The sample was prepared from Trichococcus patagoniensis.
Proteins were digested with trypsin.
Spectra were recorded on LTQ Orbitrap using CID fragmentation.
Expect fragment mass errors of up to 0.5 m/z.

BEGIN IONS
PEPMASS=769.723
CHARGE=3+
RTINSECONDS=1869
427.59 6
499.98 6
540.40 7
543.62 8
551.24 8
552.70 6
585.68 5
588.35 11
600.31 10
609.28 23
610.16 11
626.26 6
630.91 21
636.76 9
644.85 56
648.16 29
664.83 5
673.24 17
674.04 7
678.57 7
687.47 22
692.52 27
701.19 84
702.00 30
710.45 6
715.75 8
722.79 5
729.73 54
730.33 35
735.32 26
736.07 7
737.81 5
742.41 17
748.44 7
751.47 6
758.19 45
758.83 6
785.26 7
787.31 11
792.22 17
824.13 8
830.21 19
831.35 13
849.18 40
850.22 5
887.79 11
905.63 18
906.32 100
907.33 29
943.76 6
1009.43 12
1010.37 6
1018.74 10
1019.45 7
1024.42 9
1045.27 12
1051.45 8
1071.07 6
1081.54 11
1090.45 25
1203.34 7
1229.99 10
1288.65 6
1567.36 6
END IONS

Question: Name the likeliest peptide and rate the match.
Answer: MRDFKPDTIIAIGGGSPM(+15.99)DAAK
Probability: 99%

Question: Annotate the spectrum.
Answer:
906.32,y10
701.19,b12++
644.85,b11++
729.73,b13++
849.18,y9
907.33,y10 iso1
648.16,y6
692.52,b12-H2O++
735.32,y7
1090.45,y12
609.28,b10++
830.21,b16++
792.22,y8
1045.27,b20++
787.31,b15++
551.24,y5
1019.45,y11
552.70,b9++
1288.65,b11
850.22,y9 iso1

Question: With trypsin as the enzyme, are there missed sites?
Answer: 1 missed: after R2.

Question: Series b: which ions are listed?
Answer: b9, b10, b11, b12, b13, b15, b16 and b20.